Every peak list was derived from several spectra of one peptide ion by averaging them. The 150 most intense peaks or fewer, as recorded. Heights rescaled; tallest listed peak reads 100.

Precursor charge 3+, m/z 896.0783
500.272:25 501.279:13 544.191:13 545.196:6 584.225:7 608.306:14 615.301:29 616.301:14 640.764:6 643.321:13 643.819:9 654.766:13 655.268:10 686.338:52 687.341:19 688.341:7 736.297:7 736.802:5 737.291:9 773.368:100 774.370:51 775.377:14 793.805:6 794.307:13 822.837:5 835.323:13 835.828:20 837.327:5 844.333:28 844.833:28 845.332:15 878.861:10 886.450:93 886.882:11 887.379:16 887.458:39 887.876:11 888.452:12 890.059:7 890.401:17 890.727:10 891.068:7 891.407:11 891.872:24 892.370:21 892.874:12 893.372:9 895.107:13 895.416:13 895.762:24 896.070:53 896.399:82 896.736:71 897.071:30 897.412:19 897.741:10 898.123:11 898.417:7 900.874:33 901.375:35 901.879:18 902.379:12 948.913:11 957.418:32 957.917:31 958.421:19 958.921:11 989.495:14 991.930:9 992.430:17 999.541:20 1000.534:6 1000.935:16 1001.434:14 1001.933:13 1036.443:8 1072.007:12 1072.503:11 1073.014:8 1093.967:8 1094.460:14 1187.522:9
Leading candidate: AGGGADDPAC[Carbamidomethyl]HWLYDTLLSADPDLR
ID confidence: very likely
Elemental formula: C116H172N32O40S; Theoretical neutral mass: 2685.2129 Da; Matched intensity: 85%; Order not fixed by the main ion series: A1-D7, P8-L13, P22-R25
Peak assignments: y7 773.368, y8 886.450, p+++ iso1 896.399, p+++ iso2 896.736, p+++ 896.070, y6 686.338, y7 iso1 774.370, y8 iso1 887.458, b17++ iso1 901.375, b17++ 900.874, b18++ 957.418, b18++ iso1 957.917, p+++ iso3 897.071, y5 615.301, b16++ 844.333, b16++ iso1 844.833, y4 500.272, b17-H2O++ 891.872, b17-H2O++ iso1 892.370, b16-H2O++ iso1 835.828, y9 999.541, y6 iso1 687.341, b18++ iso2 958.421, b17++ iso2 901.879, p-NH3+++ 890.401, b19-H2O++ iso1 992.430, b19++ 1000.935, b16++ iso2 845.332, y5 iso1 616.301, b21++ iso1 1094.460, y11++ 608.306, y7 iso2 775.377, b19++ iso1 1001.434, b7 544.191, b16-H2O++ 835.323, b13++ 654.766, b19++ iso2 1001.933, y4 iso1 501.279, b17++ iso3 902.379, b17-H2O++ iso2 892.874, y18++ 1072.007, y8 iso2 888.452, b18++ iso3 958.921, y18++ iso1 1072.503, p-NH3+++ iso3 891.407, p-NH3+++ iso1 890.727, b13++ iso1 655.268, b19-H2O++ 991.930, b17-H2O++ iso3 893.372, y18++ iso2 1073.014, b21++ 1093.967, b20++ 1036.443, b14++ 736.297, y6 iso2 688.341, p-H2O+++ 890.059, p-NH3+++ iso2 891.068, y9 iso1 1000.534, b7 iso1 545.196, b15++ 793.805, b14++ iso1 736.802

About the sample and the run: The material is from Zea mays. Fragment ions were generated by CID.